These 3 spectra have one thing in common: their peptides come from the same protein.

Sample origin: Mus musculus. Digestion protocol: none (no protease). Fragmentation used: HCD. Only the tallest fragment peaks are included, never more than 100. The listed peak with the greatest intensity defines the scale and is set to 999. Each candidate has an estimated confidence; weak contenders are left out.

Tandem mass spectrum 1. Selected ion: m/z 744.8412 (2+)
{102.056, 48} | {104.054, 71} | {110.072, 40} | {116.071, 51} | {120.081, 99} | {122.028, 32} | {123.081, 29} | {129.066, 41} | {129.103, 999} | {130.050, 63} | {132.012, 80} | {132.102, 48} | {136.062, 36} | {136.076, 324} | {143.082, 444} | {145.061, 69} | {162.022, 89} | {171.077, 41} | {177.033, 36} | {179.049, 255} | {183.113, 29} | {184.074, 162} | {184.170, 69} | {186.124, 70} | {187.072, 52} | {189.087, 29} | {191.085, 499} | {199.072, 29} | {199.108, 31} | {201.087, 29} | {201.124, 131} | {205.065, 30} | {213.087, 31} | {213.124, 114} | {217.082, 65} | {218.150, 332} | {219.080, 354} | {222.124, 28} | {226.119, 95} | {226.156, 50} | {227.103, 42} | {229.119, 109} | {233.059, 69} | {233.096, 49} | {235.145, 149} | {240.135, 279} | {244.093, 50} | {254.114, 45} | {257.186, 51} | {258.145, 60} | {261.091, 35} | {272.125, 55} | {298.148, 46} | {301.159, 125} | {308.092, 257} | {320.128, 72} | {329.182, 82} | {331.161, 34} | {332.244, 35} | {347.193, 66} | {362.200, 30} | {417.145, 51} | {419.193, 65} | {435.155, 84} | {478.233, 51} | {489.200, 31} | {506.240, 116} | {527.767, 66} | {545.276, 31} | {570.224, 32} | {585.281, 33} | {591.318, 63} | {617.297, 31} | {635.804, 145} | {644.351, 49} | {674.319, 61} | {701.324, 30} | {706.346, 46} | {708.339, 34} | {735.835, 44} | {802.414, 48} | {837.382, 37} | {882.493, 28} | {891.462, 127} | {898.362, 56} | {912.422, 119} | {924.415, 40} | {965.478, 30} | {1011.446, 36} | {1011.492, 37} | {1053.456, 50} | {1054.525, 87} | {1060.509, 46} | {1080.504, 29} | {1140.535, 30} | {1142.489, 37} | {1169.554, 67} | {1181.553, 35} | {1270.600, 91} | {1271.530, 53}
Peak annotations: 218.150 y2, 347.193 y3, 478.233 y4, 591.318 y5, 706.346 y6, 891.462 y8, 1054.525 y9, 527.767 y9++, 1169.554 y10, 585.281 y10++, 1270.600 y11, 635.804 y11++, 701.324 y12++, 219.080 b2, 320.128 b3, 435.155 b4, 898.362 b8, 1011.446 b9, 1142.489 b10, 1271.530 b11, 201.124 y2-NH3, 329.182 y3-H2O, 417.145 b4-H2O, 191.085 a2, 735.835 parent-H2O++, 489.200 internal DLME, 102.056 imm(E), 104.054 imm(M), 136.076 imm(Y)
Peptide call: SMTDYGKDLMEKA
Certainty: 0.99

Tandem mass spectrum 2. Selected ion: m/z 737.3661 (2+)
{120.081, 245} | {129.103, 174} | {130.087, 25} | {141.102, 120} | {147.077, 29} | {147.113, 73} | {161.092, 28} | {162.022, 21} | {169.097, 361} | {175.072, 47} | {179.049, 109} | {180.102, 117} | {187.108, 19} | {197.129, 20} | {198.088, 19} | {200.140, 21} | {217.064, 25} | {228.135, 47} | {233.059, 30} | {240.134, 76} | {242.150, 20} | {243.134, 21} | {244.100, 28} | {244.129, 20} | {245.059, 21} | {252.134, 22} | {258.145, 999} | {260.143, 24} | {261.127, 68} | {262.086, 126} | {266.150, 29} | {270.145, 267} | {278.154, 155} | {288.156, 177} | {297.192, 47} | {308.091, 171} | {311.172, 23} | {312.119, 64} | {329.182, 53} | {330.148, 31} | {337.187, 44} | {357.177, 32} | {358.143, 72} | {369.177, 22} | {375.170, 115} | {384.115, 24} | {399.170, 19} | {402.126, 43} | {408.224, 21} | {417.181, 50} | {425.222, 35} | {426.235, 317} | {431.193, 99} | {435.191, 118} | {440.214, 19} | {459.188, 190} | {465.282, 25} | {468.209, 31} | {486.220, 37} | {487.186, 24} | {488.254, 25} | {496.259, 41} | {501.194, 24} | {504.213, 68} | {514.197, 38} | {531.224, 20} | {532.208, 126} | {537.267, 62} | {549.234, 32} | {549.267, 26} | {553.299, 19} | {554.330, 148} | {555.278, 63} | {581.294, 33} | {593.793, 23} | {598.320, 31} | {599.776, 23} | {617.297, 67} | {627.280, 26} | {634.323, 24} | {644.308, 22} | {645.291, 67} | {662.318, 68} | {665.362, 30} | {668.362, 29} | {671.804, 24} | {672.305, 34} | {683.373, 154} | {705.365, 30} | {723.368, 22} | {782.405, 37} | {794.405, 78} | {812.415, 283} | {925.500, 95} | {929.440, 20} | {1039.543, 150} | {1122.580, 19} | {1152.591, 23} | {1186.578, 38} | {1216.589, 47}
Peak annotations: 161.092 y2, 258.145 y3, 329.182 y4, 426.235 y5, 554.330 y6, 683.373 y7, 812.415 y8, 925.500 y9, 1039.543 y10, 1186.578 y11, 593.793 y11++, 175.072 b2, 288.156 b3, 435.191 b4, 549.234 b5, 662.318 b6, 1216.589 b11, 240.134 y3-H2O, 311.172 y4-H2O, 665.362 y7-H2O, 794.405 y8-H2O, 1122.580 y11-CH4SO, 270.145 b3-H2O, 417.181 b4-H2O, 531.224 b5-H2O, 532.208 b5-NH3, 598.320 b6-CH4SO, 644.308 b6-H2O, 645.291 b6-NH3, 1152.591 b11-CH4SO, 147.077 a2, 634.323 a6, 705.365 parent-CH4SO++, 141.102 internal PA-CO, 169.097 internal PA, 200.140 internal NL-CO, 228.135 internal NL, 243.134 internal LE, 261.127 internal LM(ox), 262.086 internal M(ox)N, 266.150 internal PAP, 297.192 internal KPA, 337.187 internal PAPA, 357.177 internal NLE, 375.170 internal LM(ox)N, 486.220 internal NLEE, 488.254 internal LM(ox)NL, 504.213 internal M(ox)NLE
Peptide call: SSLM(ox)NLEEKPAPAA
Certainty: 0.99

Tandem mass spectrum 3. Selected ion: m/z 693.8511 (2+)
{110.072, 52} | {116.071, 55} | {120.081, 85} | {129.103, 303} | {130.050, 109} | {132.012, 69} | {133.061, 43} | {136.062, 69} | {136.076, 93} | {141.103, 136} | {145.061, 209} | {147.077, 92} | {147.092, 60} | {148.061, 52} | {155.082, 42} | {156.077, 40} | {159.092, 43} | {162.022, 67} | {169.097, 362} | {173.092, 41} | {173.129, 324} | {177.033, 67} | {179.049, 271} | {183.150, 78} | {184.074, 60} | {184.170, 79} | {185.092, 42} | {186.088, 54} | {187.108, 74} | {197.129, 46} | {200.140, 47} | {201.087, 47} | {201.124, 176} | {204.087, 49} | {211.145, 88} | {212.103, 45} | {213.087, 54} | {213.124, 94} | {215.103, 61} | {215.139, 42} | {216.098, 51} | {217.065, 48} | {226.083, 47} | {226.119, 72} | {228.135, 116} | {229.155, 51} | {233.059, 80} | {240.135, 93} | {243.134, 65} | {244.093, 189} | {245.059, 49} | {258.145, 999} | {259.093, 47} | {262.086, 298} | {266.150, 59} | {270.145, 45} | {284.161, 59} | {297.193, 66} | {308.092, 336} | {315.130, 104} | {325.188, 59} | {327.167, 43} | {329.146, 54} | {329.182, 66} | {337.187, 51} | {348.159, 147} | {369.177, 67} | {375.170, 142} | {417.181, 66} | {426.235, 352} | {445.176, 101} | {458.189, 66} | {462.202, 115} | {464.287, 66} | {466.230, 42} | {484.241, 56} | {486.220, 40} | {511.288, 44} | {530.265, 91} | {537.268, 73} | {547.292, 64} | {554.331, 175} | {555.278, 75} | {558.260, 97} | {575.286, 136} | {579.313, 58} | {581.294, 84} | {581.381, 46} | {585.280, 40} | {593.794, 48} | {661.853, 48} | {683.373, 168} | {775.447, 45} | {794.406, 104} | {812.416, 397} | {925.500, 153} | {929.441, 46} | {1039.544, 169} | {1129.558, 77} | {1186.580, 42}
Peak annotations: 258.145 y3, 329.182 y4, 426.235 y5, 554.331 y6, 683.373 y7, 812.416 y8, 925.500 y9, 1039.544 y10, 1186.580 y11, 593.794 y11++, 201.124 b2, 348.159 b3, 462.202 b4, 575.286 b5, 1129.558 b10, 240.135 y3-H2O, 794.406 y8-H2O, 585.280 y11-NH3++, 284.161 b3-CH4SO, 445.176 b4-NH3, 511.288 b5-CH4SO, 558.260 b5-NH3, 173.129 a2, 547.292 a5, 661.853 parent-CH4SO++, 266.150 internal PAP, 297.193 internal KPA, 337.187 internal PAPA, 375.170 internal LM(ox)N, 484.241 internal EEKP, 486.220 internal NLEE
Peptide call: SLM(ox)NLEEKPAPAA
Certainty: 0.99

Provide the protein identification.
Apolipoprotein A-II (Apoa2, P09813).

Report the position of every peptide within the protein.
SMTDYGKDLMEKA (40-52), SSLMNLEEKPAPAA (88-101), SLMNLEEKPAPAA (89-101).

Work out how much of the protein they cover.
Residues covered: 27; residues in the protein: 102; coverage: 26%.